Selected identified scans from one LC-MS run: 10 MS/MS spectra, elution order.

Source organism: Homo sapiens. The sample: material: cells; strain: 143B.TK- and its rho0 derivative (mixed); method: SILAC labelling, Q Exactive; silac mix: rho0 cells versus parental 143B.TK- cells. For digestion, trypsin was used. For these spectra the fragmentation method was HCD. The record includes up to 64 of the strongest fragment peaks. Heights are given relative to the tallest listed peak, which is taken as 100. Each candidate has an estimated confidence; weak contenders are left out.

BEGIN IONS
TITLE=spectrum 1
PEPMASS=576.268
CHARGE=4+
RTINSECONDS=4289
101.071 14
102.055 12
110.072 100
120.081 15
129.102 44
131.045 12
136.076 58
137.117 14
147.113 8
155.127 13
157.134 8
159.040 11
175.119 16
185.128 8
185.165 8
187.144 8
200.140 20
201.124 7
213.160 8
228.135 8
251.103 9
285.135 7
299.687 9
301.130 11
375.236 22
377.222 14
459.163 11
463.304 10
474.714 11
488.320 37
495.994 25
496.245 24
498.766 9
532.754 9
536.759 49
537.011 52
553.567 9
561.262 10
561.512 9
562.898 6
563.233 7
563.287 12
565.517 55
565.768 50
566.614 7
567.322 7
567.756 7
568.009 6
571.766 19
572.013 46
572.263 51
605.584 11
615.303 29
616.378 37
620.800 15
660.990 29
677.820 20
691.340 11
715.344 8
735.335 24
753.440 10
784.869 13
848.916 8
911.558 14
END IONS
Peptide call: (carb)-DYHFKVDNDENEHQLSLR, confident, 99%
Cleavages seen: 15 of 17; Source protein: Nucleophosmin (NPM1, P06748); Residues: 28-45; Taxon: Homo sapiens
Fragment assignments:
- 175.12: y1 +R
- 375.24: y3 +SL
- 488.32: y4 +L
- 616.38: y5 +Q
- 753.44: y6 +H
- 377.22: y6^2+
- 498.77: y8^2+ +NE
- 563.29: y9^2+ +E
- 620.80: y10^2+ +D
- 677.82: y11^2+ +N
- 735.34: y12^2+ +D
- 784.87: y13^2+ +V
- 848.92: y14^2+ +K
- 615.30: y15^3+ +F
- 660.99: y16^3+ +H
- 495.99: y16^4+
- 715.34: y17^3+ +Y
- 536.76: y17^4+
- 159.04: b1 +(carb)-D
- 459.16: b3 +YH
- 474.71: b7^2+
- 562.90: b13^3+
- 605.58: b14^3+ +Q
- 299.69: y5-H2O^2+
- 131.05: a1
- 571.77: parent-H2O^4+
- 572.01: parent-NH3^4+
- 201.12: LS internal
- 285.14: HF internal
- 301.13: YH internal
- 101.07: imm(Q)
- 102.06: imm(E)
- 110.07: imm(H)
- 120.08: imm(F)
- 136.08: imm(Y)
- 496.25: y16^4+ isotope
- 537.01: y17^4+ isotope
- 563.23: b13^3+ isotope
- 572.26: parent-NH3^4+ isotope

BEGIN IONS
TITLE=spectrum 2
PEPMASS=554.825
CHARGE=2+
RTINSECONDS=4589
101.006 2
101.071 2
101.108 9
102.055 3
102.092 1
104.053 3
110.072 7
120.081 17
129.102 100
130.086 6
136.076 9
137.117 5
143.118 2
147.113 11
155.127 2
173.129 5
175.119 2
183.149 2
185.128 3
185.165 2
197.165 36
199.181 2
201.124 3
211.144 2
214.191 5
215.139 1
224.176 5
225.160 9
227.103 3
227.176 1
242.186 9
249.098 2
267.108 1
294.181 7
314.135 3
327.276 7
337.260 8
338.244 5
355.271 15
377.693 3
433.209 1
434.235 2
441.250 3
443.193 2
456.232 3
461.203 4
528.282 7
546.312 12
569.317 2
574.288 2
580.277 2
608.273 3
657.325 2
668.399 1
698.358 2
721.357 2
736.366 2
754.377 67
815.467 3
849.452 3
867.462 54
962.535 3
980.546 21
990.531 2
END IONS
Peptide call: KILPESFFK, confident, 99%
Cleavages seen: 8 of 8; Source protein: WW domain-containing transcription regulator protein 1 (WWTR1, Q9GZV5); Residues: 46-54; Taxon: Homo sapiens
Fragment assignments:
- 147.11: y1 +K
- 294.18: y2 +F
- 441.25: y3 +F
- 528.28: y4 +S
- 657.33: y5 +E
- 754.38: y6 +P
- 377.69: y6^2+
- 867.46: y7 +L
- 434.24: y7^2+
- 980.55: y8 +I
- 242.19: b2 +KI
- 355.27: b3 +L
- 668.40: b6 +PES
- 815.47: b7 +F
- 962.54: b8 +F
- 129.10: y1-H2O
- 130.09: y1-NH3
- 736.37: y6-H2O
- 849.45: y7-H2O
- 224.18: b2-H2O
- 225.16: b2-NH3
- 337.26: b3-H2O
- 338.24: b3-NH3
- 101.11: a1
- 214.19: a2
- 327.28: a3
- 546.31: parent-NH3^2+
- 183.15: LP-CO internal
- 199.18: IL-CO internal
- 211.14: LP internal
- 227.10: PE internal
- 227.18: IL internal
- 314.14: PES internal
- 461.20: PESF internal
- 608.27: PESFF internal
- 102.06: imm(E)
- 120.08: imm(F)

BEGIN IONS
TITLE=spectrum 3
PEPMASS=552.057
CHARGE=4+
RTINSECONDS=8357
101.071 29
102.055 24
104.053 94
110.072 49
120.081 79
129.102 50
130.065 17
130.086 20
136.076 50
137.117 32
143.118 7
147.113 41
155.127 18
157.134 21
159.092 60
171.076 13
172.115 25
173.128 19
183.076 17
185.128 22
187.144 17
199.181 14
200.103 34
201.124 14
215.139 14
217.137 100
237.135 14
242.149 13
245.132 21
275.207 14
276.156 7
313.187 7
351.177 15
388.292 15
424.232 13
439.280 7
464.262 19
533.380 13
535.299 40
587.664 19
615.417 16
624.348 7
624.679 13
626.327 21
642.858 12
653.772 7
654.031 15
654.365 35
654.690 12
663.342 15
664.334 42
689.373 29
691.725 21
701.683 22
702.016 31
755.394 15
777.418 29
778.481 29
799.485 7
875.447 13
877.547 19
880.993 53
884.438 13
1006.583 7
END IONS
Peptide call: MLAQPLKDSDVEVYNIIKK at M+1, fairly confident, 90%
Cleavages seen: 10 of 18; Source protein: Serine hydroxymethyltransferase, cytosolic (SHMT1, P34896); Residues: 21-39; Taxon: Homo sapiens
Fragment assignments:
- 147.11: y1 +K
- 275.21: y2 +K
- 388.29: y3 +I
- 615.42: y5 +NI
- 778.48: y6 +Y
- 877.55: y7 +V
- 439.28: y7^2+
- 880.99: y15^2+
- 587.66: y15^3+
- 654.03: y17^3+ +AQ
- 691.73: y18^3+ +L
- 245.13: b2 +ML
- 654.37: b6
- 664.33: b12^2+
- 129.10: y1-H2O
- 130.09: y1-NH3
- 217.14: a2
- 313.19: LAQ internal
- 101.07: imm(Q)
- 102.06: imm(E)
- 104.05: imm(M)
- 136.08: imm(Y)

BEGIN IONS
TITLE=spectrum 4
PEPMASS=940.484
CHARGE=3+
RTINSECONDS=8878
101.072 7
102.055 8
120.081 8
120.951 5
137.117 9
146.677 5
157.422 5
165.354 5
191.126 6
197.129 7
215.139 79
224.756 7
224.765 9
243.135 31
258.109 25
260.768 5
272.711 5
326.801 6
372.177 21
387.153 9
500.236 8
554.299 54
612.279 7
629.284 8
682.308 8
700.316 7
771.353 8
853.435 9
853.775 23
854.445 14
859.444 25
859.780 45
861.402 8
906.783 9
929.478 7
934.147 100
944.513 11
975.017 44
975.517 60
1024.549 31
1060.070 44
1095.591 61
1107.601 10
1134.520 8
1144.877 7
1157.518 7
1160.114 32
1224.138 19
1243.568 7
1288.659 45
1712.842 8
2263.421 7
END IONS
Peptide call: EIEQEAAVELSQLRDPQHDLDRVK at M+1, fairly confident, 90%
Cleavages seen: 8 of 23; Source protein: Cytochrome b-c1 complex subunit Rieske, mitochondrial (UQCRFS1, P47985); Residues: 183-206; Taxon: Homo sapiens
Fragment assignments:
- 1107.60: y9
- 554.30: y9^2+
- 975.02: y16^2+
- 1024.55: y17^2+ +V
- 1060.07: y18^2+ +A
- 1095.59: y19^2+ +A
- 1160.11: y20^2+ +E
- 1224.14: y21^2+ +Q
- 1288.66: y22^2+ +E
- 859.44: y22^3+
- 243.14: b2 +EI
- 372.18: b3 +E
- 500.24: b4 +Q
- 629.28: b5 +E
- 700.32: b6 +A
- 771.35: b7 +A
- 682.31: b6-H2O
- 102.06: a1
- 215.14: a2
- 934.15: parent-H2O^3+
- 258.11: EQ internal
- 387.15: EQE internal
- 101.07: imm(Q)
- 859.78: y22^3+ isotope
- 975.52: y16^2+ isotope

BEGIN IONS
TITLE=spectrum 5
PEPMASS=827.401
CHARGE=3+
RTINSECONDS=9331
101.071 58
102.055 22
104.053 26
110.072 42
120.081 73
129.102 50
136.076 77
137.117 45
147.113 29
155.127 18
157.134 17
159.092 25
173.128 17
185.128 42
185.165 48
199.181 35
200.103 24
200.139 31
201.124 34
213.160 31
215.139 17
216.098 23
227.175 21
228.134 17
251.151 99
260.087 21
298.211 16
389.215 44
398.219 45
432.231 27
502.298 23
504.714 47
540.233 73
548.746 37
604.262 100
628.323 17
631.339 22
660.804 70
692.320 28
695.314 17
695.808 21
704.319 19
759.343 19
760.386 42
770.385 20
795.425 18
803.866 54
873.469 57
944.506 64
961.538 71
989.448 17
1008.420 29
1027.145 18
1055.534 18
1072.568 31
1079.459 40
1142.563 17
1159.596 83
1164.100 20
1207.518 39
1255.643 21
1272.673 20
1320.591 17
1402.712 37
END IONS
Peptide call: VHSHSAEMEAQLSQALEELGGQK at M+1, fairly confident, 90%
Cleavages seen: 12 of 22; Source protein: Mitotic spindle assembly checkpoint protein MAD1 (MAD1L1, Q9Y6D9); Residues: 445-467; Taxon: Homo sapiens
Fragment assignments:
- 147.11: y1 +K
- 389.22: y4 +GGQ
- 502.30: y5 +L
- 631.34: y6 +E
- 760.39: y7 +E
- 873.47: y8 +L
- 944.51: y9 +A
- 1072.57: y10 +Q
- 1159.60: y11 +S
- 1272.67: y12 +L
- 1008.42: b9
- 504.71: b9^2+
- 1079.46: b10 +A
- 540.23: b10^2+
- 1207.52: b11 +Q
- 604.26: b11^2+
- 1320.59: b12 +L
- 660.80: b12^2+
- 704.32: b13^2+ +S
- 803.87: b15^2+ +QA
- 989.45: b18^2+ +LEE
- 129.10: y1-H2O
- 1055.53: y10-NH3
- 1142.56: y11-NH3
- 1255.64: y12-NH3
- 695.31: b13-H2O^2+
- 695.81: b13-NH3^2+
- 759.34: b14-H2O^2+
- 157.13: AL-CO internal
- 173.13: LS-CO internal
- 185.13: AL internal
- 200.10: AQ internal
- 201.12: LS internal
- 216.10: SQ internal
- 228.13: LGG internal
- 101.07: imm(Q)
- 102.06: imm(E)
- 104.05: imm(M)
- 110.07: imm(H)

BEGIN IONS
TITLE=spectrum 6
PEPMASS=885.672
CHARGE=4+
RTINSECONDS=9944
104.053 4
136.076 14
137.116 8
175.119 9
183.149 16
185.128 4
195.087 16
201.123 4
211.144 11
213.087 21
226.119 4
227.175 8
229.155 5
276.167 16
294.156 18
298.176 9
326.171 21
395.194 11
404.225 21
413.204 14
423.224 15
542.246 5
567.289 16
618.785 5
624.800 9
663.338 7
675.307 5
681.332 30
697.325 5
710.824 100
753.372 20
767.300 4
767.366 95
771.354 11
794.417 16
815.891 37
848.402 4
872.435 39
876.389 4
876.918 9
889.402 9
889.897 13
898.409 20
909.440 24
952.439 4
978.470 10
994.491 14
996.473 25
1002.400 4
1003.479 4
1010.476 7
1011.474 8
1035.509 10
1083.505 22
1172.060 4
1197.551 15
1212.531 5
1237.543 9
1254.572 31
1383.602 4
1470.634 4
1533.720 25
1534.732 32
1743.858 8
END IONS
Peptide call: GHVTWSFHGPENAIPIPDLSEGNSSDINYQTR at M+1, fairly confident, 90%
Cleavages seen: 22 of 31; Source protein: Tyrosine-protein phosphatase non-receptor type 12 (PTPN12, Q05209); Residues: 532-563; Taxon: Homo sapiens
Fragment assignments:
- 175.12: y1 +R
- 276.17: y2 +T
- 404.23: y3 +Q
- 567.29: y4 +Y
- 681.33: y5 +N
- 794.42: y6 +I
- 909.44: y7 +D
- 996.47: y8 +S
- 1083.51: y9 +S
- 1197.55: y10 +N
- 1254.57: y11 +G
- 1383.60: y12 +E
- 1470.63: y13 +S
- 898.41: y16^2+ +PDL
- 1003.48: y18^2+ +PI
- 195.09: b2 +GH
- 294.16: b3 +V
- 952.44: b8
- 675.31: b12^2+
- 710.82: b13^2+ +A
- 1533.72: b14 +I
- 767.37: b14^2+
- 815.89: b15^2+ +P
- 1743.86: b16 +I
- 872.44: b16^2+
- 978.47: b18^2+ +PD
- 848.40: b24^3+
- 1237.54: y11-NH3
- 618.79: y11-H2O^2+
- 889.40: y16-H2O^2+
- 889.90: y16-NH3^2+
- 183.15: IP-CO internal
- 185.13: AI internal
- 201.12: VT internal
- 211.14: IP internal
- 213.09: PD internal
- 326.17: IPD internal
- 413.20: PDLS internal
- 423.22: PIPD internal
- 542.25: PDLSE internal
- 136.08: imm(Y)
- 1534.73: b14 isotope

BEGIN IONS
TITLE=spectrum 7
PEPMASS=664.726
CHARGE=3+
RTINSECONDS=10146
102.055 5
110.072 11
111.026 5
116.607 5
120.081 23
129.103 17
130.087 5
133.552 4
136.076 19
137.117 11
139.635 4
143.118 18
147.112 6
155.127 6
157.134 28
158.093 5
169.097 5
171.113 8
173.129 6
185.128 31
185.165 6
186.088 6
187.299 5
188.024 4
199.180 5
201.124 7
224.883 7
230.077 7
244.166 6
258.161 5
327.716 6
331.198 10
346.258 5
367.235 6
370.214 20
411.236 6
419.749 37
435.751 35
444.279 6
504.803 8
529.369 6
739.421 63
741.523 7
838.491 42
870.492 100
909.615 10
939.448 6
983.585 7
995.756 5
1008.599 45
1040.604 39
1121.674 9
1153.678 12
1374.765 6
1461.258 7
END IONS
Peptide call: RINAGLNVIGIPSEIISPK at M+1, fairly confident, 90%
Cleavages seen: 9 of 18; Source protein: Pyruvate dehydrogenase phosphatase regulatory subunit, mitochondrial (PDPR, Q8NCN5); Residues: 142-160; Taxon: Homo sapiens
Fragment assignments:
- 147.11: y1 +K
- 244.17: y2 +P
- 331.20: y3 +S
- 444.28: y4 +I
- 870.49: y8
- 435.75: y8^2+
- 983.59: y9 +I
- 1040.60: y10 +G
- 1153.68: y11 +I
- 739.42: b7
- 370.21: b7^2+
- 838.49: b8 +V
- 419.75: b8^2+
- 1008.60: b10 +IG
- 504.80: b10^2+
- 1121.67: b11 +I
- 129.10: y1-H2O
- 130.09: y1-NH3
- 411.24: b8-NH3^2+
- 143.12: GL-CO internal
- 158.09: NA-CO internal
- 171.11: GL internal
- 173.13: IS-CO internal
- 186.09: NA internal
- 201.12: IS internal
- 102.06: imm(E)

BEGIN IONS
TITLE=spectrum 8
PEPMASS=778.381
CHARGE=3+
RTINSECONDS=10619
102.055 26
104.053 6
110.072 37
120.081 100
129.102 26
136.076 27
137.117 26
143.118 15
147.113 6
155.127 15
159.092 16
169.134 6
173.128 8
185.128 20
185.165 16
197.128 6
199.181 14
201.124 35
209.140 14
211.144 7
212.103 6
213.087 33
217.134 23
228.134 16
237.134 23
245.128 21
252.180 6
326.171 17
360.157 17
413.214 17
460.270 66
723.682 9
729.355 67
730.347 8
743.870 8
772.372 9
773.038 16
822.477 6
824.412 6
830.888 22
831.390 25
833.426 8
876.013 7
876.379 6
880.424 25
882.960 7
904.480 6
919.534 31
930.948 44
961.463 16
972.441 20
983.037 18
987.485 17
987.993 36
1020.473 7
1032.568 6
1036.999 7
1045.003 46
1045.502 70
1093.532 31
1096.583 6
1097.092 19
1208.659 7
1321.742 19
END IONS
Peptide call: FPDLTVELNRWDTAFDHEK, confident, 99%
Cleavages seen: 9 of 18; Source protein: DNA mismatch repair protein Msh6 (MSH6, P52701); Residues: 902-920; Taxon: Homo sapiens
Fragment assignments:
- 147.11: y1 +K
- 413.21: y3 +HE
- 830.89: y13^2+
- 880.42: y14^2+ +V
- 930.95: y15^2+ +T
- 987.49: y16^2+ +L
- 1045.00: y17^2+ +D
- 1093.53: y18^2+ +P
- 729.36: y18^3+
- 245.13: b2 +FP
- 360.16: b3 +D
- 743.87: b12^2+
- 129.10: y1-H2O
- 217.13: a2
- 772.37: parent-H2O^3+
- 326.17: PDL internal
- 102.06: imm(E)
- 110.07: imm(H)
- 120.08: imm(F)
- 159.09: imm(W)
- 831.39: y13^2+ isotope
- 987.99: y16^2+ isotope
- 1045.50: y17^2+ isotope

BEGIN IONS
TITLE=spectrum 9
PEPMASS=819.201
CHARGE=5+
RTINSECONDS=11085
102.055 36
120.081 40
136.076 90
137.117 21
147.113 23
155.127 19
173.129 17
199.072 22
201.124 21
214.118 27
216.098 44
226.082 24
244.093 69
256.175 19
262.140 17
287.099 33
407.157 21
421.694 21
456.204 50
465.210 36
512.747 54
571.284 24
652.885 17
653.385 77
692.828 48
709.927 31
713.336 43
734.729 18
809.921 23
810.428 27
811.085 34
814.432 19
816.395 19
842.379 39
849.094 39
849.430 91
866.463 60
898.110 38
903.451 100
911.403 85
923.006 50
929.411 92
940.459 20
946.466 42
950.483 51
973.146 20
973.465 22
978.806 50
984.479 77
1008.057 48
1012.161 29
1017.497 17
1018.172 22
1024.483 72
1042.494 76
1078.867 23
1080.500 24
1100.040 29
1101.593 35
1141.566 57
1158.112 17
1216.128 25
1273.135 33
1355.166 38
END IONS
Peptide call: (carb)-FAHTNVESLVNEYDDNGEGIILFRPSHLTNKFEDK, fairly confident, 90%
Cleavages seen: 15 of 34; Source protein: Protein disulfide-isomerase A3 (PDIA3, P30101); Residues: 184-218; Taxon: Homo sapiens
Fragment assignments:
- 147.11: y1 +K
- 262.14: y2 +D
- 809.92: y13^2+
- 866.46: y14^2+ +L
- 923.01: y15^2+ +I
- 1008.06: y17^2+ +GI
- 1158.11: y20^2+ +NGE
- 1273.14: y22^2+ +DD
- 849.09: y22^3+
- 903.45: y23^3+ +Y
- 946.47: y24^3+ +E
- 984.48: y25^3+ +N
- 1017.50: y26^3+ +V
- 713.34: b6
- 842.38: b7 +E
- 421.69: b7^2+
- 929.41: b8 +S
- 465.21: b8^2+
- 1042.49: b9 +L
- 1141.57: b10 +V
- 571.28: b10^2+
- 692.83: b12^2+ +NE
- 911.40: b8-H2O
- 456.20: b8-H2O^2+
- 1024.48: b9-H2O
- 512.75: b9-H2O^2+
- 173.13: SL-CO internal
- 201.12: SL internal
- 214.12: NV internal
- 216.10: TN internal
- 226.08: NE-H2O internal
- 244.09: NE internal
- 287.10: DNG internal
- 407.16: NEY internal
- 102.06: imm(E)
- 120.08: imm(F)
- 136.08: imm(Y)
- 810.43: y13^2+ isotope
- 849.43: y22^3+ isotope

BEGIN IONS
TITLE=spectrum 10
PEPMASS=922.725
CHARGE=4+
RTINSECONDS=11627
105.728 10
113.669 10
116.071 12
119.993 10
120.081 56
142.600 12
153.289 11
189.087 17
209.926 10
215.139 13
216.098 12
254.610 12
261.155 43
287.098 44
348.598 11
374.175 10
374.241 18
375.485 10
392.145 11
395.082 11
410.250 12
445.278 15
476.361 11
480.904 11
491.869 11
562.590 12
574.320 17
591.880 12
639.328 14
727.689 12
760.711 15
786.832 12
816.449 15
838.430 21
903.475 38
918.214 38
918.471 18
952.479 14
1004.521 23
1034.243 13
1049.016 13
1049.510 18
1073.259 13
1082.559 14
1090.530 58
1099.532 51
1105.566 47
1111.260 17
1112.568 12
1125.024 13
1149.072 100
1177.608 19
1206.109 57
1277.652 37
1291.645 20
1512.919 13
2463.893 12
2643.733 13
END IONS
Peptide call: RLDQVEQELNELRETEGGTVLTATTSELEAINK at M+1, fairly confident, 90%
Cleavages seen: 13 of 32; Source protein: Structural maintenance of chromosomes protein 3 (SMC3, Q9UQE7); Residues: 839-871; Taxon: Homo sapiens
Fragment assignments:
- 261.16: y2 +NK
- 374.24: y3 +I
- 445.28: y4 +A
- 574.32: y5 +E
- 816.45: y7 +EL
- 903.48: y8 +S
- 1004.52: y9 +T
- 1105.57: y10 +T
- 1277.65: y12 +TA
- 639.33: y12^2+
- 1177.61: y32^3+
- 1049.02: b18^2+
- 1099.53: b19^2+ +T
- 1149.07: b20^2+ +V
- 1291.65: b23^2+ +LTA
- 918.47: b15-H2O^2+
- 1090.53: b19-H2O^2+
- 918.21: parent-NH3^4+
- 189.09: TS internal
- 215.14: LT internal
- 216.10: GGT internal
- 1049.51: b18^2+ isotope